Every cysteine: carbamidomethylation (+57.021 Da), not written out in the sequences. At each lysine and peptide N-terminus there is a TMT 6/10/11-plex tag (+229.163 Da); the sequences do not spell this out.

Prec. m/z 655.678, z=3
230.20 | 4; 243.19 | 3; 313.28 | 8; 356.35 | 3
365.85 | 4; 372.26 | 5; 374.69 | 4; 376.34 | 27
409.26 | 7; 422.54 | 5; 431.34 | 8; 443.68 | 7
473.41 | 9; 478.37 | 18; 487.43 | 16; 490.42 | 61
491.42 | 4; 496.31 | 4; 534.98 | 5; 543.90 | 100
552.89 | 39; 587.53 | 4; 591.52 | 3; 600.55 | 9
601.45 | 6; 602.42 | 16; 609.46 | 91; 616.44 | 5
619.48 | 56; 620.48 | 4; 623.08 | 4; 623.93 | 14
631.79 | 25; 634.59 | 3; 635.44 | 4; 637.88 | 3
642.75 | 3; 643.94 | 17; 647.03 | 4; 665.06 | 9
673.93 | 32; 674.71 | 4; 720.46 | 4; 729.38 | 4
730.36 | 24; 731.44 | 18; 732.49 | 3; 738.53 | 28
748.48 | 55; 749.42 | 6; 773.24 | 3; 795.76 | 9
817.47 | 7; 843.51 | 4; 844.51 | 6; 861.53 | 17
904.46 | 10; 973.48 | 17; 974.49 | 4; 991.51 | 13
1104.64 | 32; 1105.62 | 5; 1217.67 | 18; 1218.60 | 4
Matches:
  EEQNSSSLLEENK, probability 99%
Elemental formula: C76[13C]8H139N19[15N]2O32 | Theoretical neutral mass: 1964.0104 Da | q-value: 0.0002 | Protein: AT-rich interactive domain-containing protein 4B (ARID4B, Q4LE39) | Protein positions: 752-764 | Neutral mass: 1964.012 Da | Order not shown by the fragments: E1-Q3, N4-S5
Peak labels: 376.34 = y1 | 431.34 = y5²⁺ | 473.41 = y2-NH3 | 487.43 = b7-H2O²⁺ | 490.42 = y2 | 491.42 = y2 M+1 | 496.31 = b7²⁺ | 543.90 = b8-H2O²⁺ | 552.89 = b8²⁺ | 600.55 = b9-H2O²⁺ | 602.42 = y3-NH3 | 609.46 = b9²⁺ | 616.44 = b3 | 619.48 = y3 | 620.48 = y3 M+1 | 665.06 = b10-H2O²⁺ | 673.93 = b10²⁺ | 729.38 = b11-H2O²⁺ | 738.53 = b11²⁺ | 748.48 = y4 | 749.42 = y4 M+1 | 795.76 = b12²⁺ | 817.47 = b5 | 843.51 = y5-H2O | 844.51 = y5-NH3 | 861.53 = y5 | 904.46 = b6 | 973.48 = b7-H2O | 991.51 = b7 | 1104.64 = b8 | 1105.62 = b8 M+1 | 1217.67 = b9 | 1218.60 = b9 M+1

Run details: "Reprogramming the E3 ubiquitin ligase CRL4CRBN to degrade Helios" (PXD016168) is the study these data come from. This one is from Homo sapiens. Recorded for this sample: run type: fraction series; strain: Jurkat; material: cells; health: T-cell acute lymphoblastic leukemia cell line; time: 4 hours; tmt channels: vehicle (DMSO) x3, ALV1 1 µM, ALV2 1 µM; fraction: 23. The protease here was trypsin. Instrument: Orbitrap Fusion Lumos; fragmentation: CID. Fragment tolerance: 0.5 m/z.